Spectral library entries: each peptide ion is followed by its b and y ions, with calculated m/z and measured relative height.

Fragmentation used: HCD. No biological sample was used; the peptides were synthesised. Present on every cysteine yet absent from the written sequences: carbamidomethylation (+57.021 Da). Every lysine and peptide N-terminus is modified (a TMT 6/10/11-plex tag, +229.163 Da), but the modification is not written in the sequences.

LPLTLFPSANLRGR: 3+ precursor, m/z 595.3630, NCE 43
175.119 [100] = y1 | 232.140 [120] = y2 | 251.166 [30] = y4 2+ | 308.188 [10] = y5 2+ | 343.254 [999] = b1 | 343.706 [20] = y6 2+
387.222 [10] = y7 2+ | 388.242 [30] = y3 | 435.749 [529] = y8 2+ | 440.307 [70] = b2 | 501.326 [30] = y4 | 509.283 [160] = y9 2+
553.391 [390] = b3 | 565.825 [40] = y10 2+ | 615.369 [40] = y5 | 616.349 [120] = y11 2+ | 654.439 [849] = b4 | 672.891 [50] = y12 2+
686.406 [40] = y6 | 721.417 [480] = y13 2+ | 767.523 [340] = b5 | 773.438 [90] = y7 | 870.490 [500] = y8 | 914.591 [70] = b6
1017.559 [90] = y9 | 1130.643 [20] = y10 | 1231.691 [40] = y11

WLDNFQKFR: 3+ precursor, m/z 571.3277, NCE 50
175.119 [779] = y1 | 322.187 [190] = y2 | 340.226 [10] = y3 2+ | 404.256 [20] = y4 2+ | 416.250 [809] = b1 | 477.790 [20] = y5 2+
529.334 [330] = b2 | 534.811 [50] = y6 2+ | 592.325 [20] = y7 2+ | 644.361 [999] = b3 | 648.867 [10] = y8 2+ | 679.445 [40] = y3
758.403 [350] = b4 | 807.504 [40] = y4 | 905.472 [80] = b5 | 954.572 [30] = y5 | 1033.530 [40] = b6 | 1068.615 [60] = y6
1183.642 [50] = y7 | 1296.726 [30] = y8

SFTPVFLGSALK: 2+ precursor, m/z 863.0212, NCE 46
317.202 [999] = b1 | 376.276 [460] = y1 | 464.271 [679] = b2 | 489.360 [190] = y2 | 560.397 [100] = y3 | 565.318 [579] = b3
647.429 [70] = y4 | 662.371 [30] = b4 | 704.450 [170] = y5 | 761.440 [190] = b5 | 817.534 [60] = y6 | 908.508 [80] = b6
964.603 [50] = y7 | 1021.592 [20] = b7 | 1078.613 [10] = b8 | 1160.724 [20] = y9